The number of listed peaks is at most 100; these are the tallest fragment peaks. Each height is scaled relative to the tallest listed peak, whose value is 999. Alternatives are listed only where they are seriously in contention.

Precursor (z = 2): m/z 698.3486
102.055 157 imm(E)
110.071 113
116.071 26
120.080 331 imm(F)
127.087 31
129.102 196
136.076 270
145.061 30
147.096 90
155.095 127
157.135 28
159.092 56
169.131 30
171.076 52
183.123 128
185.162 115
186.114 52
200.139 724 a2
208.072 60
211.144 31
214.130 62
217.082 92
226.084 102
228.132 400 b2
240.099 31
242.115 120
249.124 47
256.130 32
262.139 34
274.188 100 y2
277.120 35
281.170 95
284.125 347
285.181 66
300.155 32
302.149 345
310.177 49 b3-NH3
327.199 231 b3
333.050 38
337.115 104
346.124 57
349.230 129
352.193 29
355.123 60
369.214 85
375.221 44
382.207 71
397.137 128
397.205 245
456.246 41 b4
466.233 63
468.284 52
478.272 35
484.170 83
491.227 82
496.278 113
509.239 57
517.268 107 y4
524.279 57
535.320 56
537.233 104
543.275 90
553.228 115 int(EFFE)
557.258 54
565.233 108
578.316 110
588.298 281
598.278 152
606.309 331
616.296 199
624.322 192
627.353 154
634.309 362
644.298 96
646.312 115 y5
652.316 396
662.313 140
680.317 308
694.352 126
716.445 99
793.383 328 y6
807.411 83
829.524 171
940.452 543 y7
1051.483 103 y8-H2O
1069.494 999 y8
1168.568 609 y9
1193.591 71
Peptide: NLVEFFENEVR (prob. 99%)
Mods: none
Chemical formula: C63H94N16O20
Precursor mass error: -0.3 ppm
Precursor neutral mass: 1394.683 Da
Order not shown by the fragments: N1-L2, N8-E9, V10-R11

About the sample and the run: Enzyme used for proteolysis: trypsin.